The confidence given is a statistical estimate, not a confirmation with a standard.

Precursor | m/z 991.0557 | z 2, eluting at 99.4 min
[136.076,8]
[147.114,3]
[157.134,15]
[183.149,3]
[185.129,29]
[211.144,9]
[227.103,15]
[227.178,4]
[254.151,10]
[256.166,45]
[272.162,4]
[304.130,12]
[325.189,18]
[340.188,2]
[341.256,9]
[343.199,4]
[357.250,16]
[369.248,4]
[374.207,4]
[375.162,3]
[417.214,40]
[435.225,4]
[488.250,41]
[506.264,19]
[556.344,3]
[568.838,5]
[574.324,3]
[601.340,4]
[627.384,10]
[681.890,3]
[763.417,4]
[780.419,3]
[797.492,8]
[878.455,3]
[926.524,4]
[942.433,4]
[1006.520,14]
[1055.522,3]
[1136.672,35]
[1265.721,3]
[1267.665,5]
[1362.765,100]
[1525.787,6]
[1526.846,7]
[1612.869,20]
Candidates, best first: {"ALAISYPEPIEGIAAQPLK": "very high, 99%"}
PTMs: none
Ion assignments:
147.114 → y1
357.250 → y3
556.344 → y5
627.384 → y6
797.492 → y8
926.524 → y9
1136.672 → y11
568.838 → y11²⁺
1265.721 → y12
1362.765 → y13
681.890 → y13²⁺
763.417 → y14²⁺
1612.869 → y15
185.129 → b2
256.166 → b3
369.248 → b4
601.340 → b6-H2O
157.134 → a2
341.256 → a4
183.149 → PI-CO internal
211.144 → PI internal
227.103 → PE internal
254.151 → AIS-H2O internal
272.162 → AIS internal
340.188 → EPI internal
435.225 → AISY internal
136.076 → immonium Y

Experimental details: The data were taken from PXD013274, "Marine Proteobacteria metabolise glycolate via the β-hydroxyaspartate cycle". Sample from Paracoccus denitrificans PD1222. The sample: strain: PD1222; material: cells; time: mid-exponential phase; extract: SDS lysate, tryptic peptides (SP3). Proteolytic enzyme: trypsin. Instrument of acquisition: Q Exactive.